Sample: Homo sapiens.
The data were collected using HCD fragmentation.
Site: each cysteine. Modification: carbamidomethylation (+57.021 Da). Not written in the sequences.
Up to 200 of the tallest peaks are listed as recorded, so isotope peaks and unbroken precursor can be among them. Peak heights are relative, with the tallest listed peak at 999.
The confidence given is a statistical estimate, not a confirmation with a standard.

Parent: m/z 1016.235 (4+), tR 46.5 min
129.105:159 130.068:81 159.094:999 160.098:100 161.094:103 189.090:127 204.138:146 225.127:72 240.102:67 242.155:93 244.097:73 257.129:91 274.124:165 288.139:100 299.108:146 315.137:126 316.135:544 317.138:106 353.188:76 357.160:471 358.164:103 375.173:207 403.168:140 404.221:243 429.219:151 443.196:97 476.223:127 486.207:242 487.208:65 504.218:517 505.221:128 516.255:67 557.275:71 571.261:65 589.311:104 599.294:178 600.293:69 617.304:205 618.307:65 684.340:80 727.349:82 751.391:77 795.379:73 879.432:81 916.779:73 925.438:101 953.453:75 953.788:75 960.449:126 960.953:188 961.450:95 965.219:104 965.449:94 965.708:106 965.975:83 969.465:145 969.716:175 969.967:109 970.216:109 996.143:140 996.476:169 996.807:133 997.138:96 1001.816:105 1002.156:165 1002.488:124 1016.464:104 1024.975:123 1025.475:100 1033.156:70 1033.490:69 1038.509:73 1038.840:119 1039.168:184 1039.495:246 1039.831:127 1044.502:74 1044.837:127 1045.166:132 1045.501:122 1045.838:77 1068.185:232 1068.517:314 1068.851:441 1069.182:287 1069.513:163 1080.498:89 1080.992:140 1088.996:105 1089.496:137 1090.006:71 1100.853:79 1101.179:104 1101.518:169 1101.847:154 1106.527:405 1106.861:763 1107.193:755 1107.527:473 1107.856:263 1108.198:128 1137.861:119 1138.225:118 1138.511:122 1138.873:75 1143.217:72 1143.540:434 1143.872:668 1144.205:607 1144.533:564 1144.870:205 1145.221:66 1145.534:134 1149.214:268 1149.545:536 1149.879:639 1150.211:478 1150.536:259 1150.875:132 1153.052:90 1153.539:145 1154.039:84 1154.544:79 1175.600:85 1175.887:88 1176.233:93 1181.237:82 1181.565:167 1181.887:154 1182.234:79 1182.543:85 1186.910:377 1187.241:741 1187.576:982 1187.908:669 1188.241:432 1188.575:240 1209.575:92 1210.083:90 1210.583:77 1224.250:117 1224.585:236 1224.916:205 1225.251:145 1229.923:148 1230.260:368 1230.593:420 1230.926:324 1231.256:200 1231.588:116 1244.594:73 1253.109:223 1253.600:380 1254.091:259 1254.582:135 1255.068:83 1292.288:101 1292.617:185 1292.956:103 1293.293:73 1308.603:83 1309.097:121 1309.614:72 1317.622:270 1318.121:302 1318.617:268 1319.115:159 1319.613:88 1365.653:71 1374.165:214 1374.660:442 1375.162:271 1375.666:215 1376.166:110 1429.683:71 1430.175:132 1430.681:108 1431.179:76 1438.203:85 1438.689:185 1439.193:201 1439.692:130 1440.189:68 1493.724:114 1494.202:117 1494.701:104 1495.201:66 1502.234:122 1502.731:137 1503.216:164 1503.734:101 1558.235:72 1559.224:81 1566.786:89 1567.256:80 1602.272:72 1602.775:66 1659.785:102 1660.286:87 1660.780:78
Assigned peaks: 925.44 [y7] | 1024.98 [y16^2] | 1153.05 [y18^2 +QQ] | 1209.58 [y19^2 +L] | 1253.11 [y20^2 +S] | 1317.62 [y21^2 +E] | 1374.17 [y22^2 +L] | 1438.20 [y23^2 +Q] | 1502.23 [y24^2 +Q] | 1001.82 [y24^3] | 1044.50 [y25^3 +Q] | 1068.19 [y26^3 +A] | 1106.53 [y27^3 +D] | 1149.21 [y28^3 +Q] | 1186.91 [y29^3 +L] | 1229.92 [y30^3 +E] | 189.09 [b2 +TS] | 375.17 [b3 +W] | 504.22 [b4 +E] | 1429.68 [y11-H2O] | 1080.50 [y17-NH3^2] | 1244.59 [y20-NH3^2] | 1308.60 [y21-H2O^2] | 1365.65 [y22-NH3^2] | 1493.72 [y24-NH3^2] | 357.16 [b3-H2O] | 486.21 [b4-H2O] | 727.35 [b6-H2O] | 161.09 [a2] | 159.09 [Imm-W] | 160.10 [Imm-W+i] | 358.16 [b3-H2O+i] | 487.21 [b4-H2O+i] | 505.22 [b4+i] | 1002.16 [y24^3+i] | 1002.49 [y24^3+2i] | 1025.48 [y16^2+i] | 1044.84 [y25^3+i] | 1045.17 [y25^3+2i] | 1045.50 [y25^3+3i] | 1068.52 [y26^3+i] | 1068.85 [y26^3+2i] | 1069.18 [y26^3+3i] | 1080.99 [y17-NH3^2+i] | 1106.86 [y27^3+i] | 1107.19 [y27^3+2i] | 1107.53 [y27^3+3i] | 1149.55 [y28^3+i] | 1149.88 [y28^3+2i] | 1150.21 [y28^3+3i] | 1187.24 [y29^3+i] | 1187.58 [y29^3+2i] | 1187.91 [y29^3+3i] | 1210.08 [y19^2+i] | 1210.58 [y19^2+2i] | 1230.26 [y30^3+i] | 1230.59 [y30^3+2i] | 1230.93 [y30^3+3i] | 1253.60 [y20^2+i] | 1309.10 [y21-H2O^2+i] | 1318.12 [y21^2+i] | 1318.62 [y21^2+2i] | 1319.12 [y21^2+3i] | 1374.66 [y22^2+i] | 1375.16 [y22^2+2i] | 1375.67 [y22^2+3i] | 1430.68 [y11-H2O+i] | 1502.73 [y24^2+i]
Best hit: TSWELQDAQQQLESLQQEACKLHQEKEMEVYRV
Est. probability: 90%
Mods: only the fixed ones
Molecular formula: C173H273N49O60S2
Matched intensity: 50%
Backbone bonds with an ion: 16 of 32
Protein match: EF-hand calcium-binding domain-containing protein 4B (CRACR2A, Q9BSW2)
Protein's organism: Homo sapiens